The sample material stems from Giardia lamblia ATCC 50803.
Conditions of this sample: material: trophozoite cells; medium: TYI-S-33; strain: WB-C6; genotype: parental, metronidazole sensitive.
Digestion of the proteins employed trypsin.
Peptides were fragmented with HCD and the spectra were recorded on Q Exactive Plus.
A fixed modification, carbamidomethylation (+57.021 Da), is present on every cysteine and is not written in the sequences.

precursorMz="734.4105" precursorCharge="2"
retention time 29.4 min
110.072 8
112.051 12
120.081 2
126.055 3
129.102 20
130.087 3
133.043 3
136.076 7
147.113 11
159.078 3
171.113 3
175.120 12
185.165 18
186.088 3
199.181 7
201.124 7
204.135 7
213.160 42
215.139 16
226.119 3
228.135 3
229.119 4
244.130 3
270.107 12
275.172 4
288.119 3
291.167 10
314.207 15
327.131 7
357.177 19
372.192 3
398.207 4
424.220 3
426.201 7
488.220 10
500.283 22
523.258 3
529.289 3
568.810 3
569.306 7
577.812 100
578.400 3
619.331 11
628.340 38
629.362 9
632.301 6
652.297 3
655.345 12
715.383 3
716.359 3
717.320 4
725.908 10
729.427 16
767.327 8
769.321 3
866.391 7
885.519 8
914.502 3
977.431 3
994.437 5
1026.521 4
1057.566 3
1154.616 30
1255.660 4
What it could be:
1. VLTPGDGVTKPQAGK: low
2. VITPGDGVTKPQAGK: low
The sequence fits with Ile and with Leu.
Peak labels (first sequence):
129.102 → y1-H2O
130.087 → y1-NH3
147.113 → y1
185.165 → a2
201.124 → internal VT
204.135 → y2
213.160 → b2
215.139 → internal LT
226.119 → internal PQ
270.107 → internal PGD
275.172 → y3
314.207 → b3
327.131 → internal PGDG
426.201 → internal PGDGV
500.283 → y5
529.289 → y11++
568.810 → y12-H2O++
569.306 → y12-NH3++
577.812 → y12++
619.331 → y13-H2O++
628.340 → y13++
725.908 → p-NH3++
729.427 → y7
885.519 → y9
1057.566 → y11
1154.616 → y12
1255.660 → y13